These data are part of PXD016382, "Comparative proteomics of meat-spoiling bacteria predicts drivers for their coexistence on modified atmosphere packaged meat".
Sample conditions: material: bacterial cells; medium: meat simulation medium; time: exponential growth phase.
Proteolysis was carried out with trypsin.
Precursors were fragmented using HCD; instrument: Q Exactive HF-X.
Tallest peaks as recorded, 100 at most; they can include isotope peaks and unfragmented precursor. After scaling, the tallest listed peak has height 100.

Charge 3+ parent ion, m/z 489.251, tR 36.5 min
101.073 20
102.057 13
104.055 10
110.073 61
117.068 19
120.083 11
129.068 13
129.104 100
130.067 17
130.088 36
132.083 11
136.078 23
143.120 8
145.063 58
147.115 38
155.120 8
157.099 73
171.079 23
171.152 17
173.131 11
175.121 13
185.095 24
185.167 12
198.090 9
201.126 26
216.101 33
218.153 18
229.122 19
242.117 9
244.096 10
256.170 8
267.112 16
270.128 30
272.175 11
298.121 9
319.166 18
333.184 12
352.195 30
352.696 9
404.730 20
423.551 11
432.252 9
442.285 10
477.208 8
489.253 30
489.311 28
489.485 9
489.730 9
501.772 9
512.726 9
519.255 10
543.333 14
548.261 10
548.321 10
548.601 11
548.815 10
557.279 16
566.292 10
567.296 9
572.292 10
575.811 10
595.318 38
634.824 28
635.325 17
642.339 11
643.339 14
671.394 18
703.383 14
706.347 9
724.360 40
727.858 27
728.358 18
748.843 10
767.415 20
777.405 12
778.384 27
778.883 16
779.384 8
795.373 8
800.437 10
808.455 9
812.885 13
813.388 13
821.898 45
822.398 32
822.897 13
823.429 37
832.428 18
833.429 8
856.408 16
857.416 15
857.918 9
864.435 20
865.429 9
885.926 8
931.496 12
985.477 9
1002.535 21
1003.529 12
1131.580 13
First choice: EWNEVHQTGLPR
Estimated confidence: highly likely
Molecular formula: C64H96N20O20
Calculated monoisotopic mass: 1464.7110 Da
Matched intensity: 13%
Backbone bonds with an ion: 7 of 11
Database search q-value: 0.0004
Protein match: Threonine synthase (CKN69_07980, A0A7Z8G589)
Protein positions: 199-210
Protein's organism: Carnobacterium divergens
Order not fixed by the main ion series: E1-W2, N3-V5, G9-L10
Ions assigned:
ion	m/z
y1	175.121
y2	272.175
y4	442.285
y5	543.333
y6	671.394
y7	808.455
y7^2	404.730
y10^2	575.811
b2-18	298.121
a1	102.057
precursor^3	489.253
imm. Q	101.073
imm. H	110.073